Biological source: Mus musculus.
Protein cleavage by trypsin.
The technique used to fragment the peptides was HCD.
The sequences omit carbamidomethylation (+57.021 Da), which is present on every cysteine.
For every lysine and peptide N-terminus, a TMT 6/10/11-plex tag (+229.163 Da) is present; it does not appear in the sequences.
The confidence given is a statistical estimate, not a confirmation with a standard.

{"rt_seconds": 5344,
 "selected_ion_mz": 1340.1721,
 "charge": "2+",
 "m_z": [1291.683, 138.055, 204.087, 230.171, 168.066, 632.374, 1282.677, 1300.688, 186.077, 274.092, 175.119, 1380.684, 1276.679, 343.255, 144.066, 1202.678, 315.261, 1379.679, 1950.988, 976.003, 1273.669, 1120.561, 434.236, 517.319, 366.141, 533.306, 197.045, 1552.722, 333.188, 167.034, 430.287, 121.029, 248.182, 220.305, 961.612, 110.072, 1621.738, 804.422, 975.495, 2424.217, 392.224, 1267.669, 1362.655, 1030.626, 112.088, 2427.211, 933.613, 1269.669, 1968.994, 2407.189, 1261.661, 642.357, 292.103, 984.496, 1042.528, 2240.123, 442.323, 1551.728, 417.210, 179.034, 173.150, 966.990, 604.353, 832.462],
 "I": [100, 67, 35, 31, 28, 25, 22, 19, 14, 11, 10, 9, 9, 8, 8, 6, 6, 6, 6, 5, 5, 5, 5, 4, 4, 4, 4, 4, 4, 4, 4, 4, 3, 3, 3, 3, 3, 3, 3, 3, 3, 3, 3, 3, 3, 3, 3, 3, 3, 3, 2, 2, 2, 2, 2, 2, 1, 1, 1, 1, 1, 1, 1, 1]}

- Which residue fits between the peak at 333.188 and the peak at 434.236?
  Observed 101.048, residue mass 101.048, matched to threonine (T).

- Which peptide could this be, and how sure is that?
  LSSSKS(ph)GDNSSSSLGDVVTGTR
Assignment confidence: 98%
Other candidates: none

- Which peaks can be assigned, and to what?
  175.119 is y1, 333.188 is y3, 434.236 is y4, 533.306 is y5, 632.374 is y6, 804.422 is y8, 1379.679 is y14, 1551.728 is y16, 343.255 is b1, 430.287 is b2, 517.319 is b3, 604.353 is b4, 961.612 is b5, 417.210 is y4-NH3, 1362.655 is y14-NH3, 1030.626 is b6-H3PO4, 1202.678 is b8-H3PO4, 975.495 is b16-H3PO4(2+), 315.261 is a1, 933.613 is a5, 112.088 is imm R-NH3, 230.171 is tag ion, 976.003 is b16-H3PO4(2+) iso1, 1380.684 is y14 iso1

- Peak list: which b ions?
  b1, b2, b3, b4 and b5.